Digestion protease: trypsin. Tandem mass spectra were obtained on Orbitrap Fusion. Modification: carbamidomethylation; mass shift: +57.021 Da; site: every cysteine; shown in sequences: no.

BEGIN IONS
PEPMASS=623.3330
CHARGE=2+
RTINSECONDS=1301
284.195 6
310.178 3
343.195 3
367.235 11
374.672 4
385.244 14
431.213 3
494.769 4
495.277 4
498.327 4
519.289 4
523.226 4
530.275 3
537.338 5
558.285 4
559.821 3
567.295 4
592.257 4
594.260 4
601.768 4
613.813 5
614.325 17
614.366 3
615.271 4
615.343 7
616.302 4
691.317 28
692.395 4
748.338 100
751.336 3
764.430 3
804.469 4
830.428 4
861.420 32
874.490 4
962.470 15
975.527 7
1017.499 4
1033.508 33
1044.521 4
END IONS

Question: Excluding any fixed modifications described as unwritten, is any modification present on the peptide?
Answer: Nope.

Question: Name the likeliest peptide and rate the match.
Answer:
1) IVATLGPACSTR	0.99

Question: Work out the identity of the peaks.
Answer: 748.338 (y7), 1033.508 (y10), 861.420 (y8), 691.317 (y6), 614.325 (precursor-H2O^2), 962.470 (y9), 385.244 (b4), 367.235 (b4-H2O), 284.195 (b3), 537.338 (b6-H2O), 498.327 (b5), 523.226 (y4), 374.672 (y7^2), 594.260 (y5), 558.285 (y11-NH3^2), 343.195 (ATLG internal), 431.213 (y8^2)

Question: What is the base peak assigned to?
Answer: You are looking at y7 at m/z 748.338, which corresponds to the last 7 residues (GPACSTR), charge 1+.

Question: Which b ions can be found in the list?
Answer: b3, b4 and b5.

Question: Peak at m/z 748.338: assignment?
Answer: The ion observed at m/z 748.338 is y7. It represents the last 7 residues (GPACSTR), charge 1+.